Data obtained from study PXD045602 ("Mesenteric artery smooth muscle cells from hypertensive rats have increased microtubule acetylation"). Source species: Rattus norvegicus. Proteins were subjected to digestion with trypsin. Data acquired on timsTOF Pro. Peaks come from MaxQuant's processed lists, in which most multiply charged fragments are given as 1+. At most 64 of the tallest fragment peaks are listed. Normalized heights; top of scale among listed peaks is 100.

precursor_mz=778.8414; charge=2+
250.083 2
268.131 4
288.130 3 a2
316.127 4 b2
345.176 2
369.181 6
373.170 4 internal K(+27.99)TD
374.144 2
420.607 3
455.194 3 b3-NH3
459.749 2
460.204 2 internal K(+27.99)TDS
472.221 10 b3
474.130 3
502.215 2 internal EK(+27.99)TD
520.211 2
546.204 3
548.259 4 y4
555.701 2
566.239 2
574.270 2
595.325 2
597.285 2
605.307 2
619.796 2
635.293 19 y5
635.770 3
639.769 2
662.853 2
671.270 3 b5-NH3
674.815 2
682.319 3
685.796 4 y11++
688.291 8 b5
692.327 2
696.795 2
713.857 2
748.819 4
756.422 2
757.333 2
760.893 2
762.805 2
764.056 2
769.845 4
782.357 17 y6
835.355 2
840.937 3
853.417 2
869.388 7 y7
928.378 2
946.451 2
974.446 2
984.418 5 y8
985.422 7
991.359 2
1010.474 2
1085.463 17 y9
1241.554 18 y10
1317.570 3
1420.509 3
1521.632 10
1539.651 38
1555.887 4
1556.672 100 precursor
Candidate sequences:
1. WEK(+27.99)TDSFSC(+57.02)NVR (0.90)
Modifications: formylation on K3 and carbamidomethylation on C9
Elemental formula: C66H97N19O23S
Monoisotopic mass: 1555.6725 Da
Error: -2.8 ppm
Share of listed intensity explained: 60%
Order taken from the database: C9-R12